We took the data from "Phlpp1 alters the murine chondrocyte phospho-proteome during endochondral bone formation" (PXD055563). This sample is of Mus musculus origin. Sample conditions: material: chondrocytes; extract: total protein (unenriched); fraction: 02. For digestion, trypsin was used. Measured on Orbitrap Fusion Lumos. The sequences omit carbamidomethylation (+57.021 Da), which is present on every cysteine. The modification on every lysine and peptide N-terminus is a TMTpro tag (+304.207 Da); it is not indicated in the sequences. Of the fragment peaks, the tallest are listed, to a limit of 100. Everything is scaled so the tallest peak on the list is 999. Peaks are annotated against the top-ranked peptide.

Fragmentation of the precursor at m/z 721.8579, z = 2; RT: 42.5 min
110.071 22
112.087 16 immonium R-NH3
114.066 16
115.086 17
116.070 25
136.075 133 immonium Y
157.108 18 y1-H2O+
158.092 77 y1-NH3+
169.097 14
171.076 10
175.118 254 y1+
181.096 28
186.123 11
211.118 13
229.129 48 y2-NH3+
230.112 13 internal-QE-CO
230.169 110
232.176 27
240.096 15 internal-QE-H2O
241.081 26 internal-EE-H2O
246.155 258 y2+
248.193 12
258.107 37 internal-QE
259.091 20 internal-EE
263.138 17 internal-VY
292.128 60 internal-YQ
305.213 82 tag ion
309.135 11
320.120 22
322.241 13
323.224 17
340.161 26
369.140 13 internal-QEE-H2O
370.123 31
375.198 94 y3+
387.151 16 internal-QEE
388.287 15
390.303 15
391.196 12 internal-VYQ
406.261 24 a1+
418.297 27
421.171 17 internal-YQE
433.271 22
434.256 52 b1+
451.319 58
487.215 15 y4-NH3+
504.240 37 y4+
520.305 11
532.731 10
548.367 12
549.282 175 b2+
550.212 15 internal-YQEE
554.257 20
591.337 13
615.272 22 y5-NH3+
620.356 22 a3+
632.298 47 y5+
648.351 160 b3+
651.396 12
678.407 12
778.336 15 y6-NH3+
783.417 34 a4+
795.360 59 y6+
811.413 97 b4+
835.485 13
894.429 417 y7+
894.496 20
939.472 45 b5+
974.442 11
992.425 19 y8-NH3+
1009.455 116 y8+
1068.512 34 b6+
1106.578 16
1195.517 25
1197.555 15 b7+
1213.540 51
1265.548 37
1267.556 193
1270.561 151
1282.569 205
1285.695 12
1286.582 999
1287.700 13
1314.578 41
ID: EDVYQEEAR (confidence 99%)
Formula: C55[13C]7H96N14[15N]2O23; Theoretical neutral mass: 1441.7010 Da; Intensity explained: 52%; Bond coverage: 8 of 8; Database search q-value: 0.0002; From protein: Zinc finger CCCH domain-containing protein 13 (Zc3h13, E9Q784); Protein positions: 580-588; Species: Mus musculus; Measured neutral mass: 1441.701 Da